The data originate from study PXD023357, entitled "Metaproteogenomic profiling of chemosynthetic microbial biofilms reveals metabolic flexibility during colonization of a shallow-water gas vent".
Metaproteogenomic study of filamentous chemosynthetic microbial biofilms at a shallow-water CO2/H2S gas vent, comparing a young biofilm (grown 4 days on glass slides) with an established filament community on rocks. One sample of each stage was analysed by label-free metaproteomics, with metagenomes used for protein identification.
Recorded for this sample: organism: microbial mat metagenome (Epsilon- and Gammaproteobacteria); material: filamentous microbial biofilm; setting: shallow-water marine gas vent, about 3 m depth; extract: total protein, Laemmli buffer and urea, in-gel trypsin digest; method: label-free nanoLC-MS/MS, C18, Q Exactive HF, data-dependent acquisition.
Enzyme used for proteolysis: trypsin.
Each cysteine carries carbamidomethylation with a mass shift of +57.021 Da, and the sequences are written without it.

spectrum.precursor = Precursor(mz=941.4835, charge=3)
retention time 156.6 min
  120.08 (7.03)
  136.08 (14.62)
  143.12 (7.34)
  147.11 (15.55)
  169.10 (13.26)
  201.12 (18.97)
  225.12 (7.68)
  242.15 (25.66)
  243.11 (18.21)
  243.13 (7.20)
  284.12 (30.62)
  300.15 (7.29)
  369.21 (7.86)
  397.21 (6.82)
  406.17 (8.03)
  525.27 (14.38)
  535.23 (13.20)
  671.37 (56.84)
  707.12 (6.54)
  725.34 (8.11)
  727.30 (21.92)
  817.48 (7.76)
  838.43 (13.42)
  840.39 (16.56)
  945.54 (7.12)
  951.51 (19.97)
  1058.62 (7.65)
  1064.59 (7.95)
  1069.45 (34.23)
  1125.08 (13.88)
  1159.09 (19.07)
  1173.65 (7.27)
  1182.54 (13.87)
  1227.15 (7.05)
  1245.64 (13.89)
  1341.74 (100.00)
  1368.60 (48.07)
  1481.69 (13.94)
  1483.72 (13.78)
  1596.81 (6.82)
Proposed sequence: MHTLEDLNDLEGIPADIQAELLLMK
Confidence in the match: tentative
Close rivals: MHTLEDLNDLEGIPADLQAELLLMK - tentative
The I/L forms fit the peaks equally well.
Neutral mass: 2821.429 Da
What each peak is for the first candidate: 147.11 y1, 817.48 y7, 945.54 y8, 1058.62 y9, 1173.65 y10, 1341.74 y12, 671.37 y12(2+), 1227.15 y22(2+), 727.30 b6, 840.39 b7, 1069.45 b9, 535.23 b9(2+), 1182.54 b10, 1368.60 b12, 1481.69 b13, 169.10 int. PA, 225.12 int. LE-18, 242.15 int. IQ, 243.13 int. LE, 284.12 int. PAD, 300.15 int. LEG, 397.21 int. EGIP, 525.27 int. PADIQ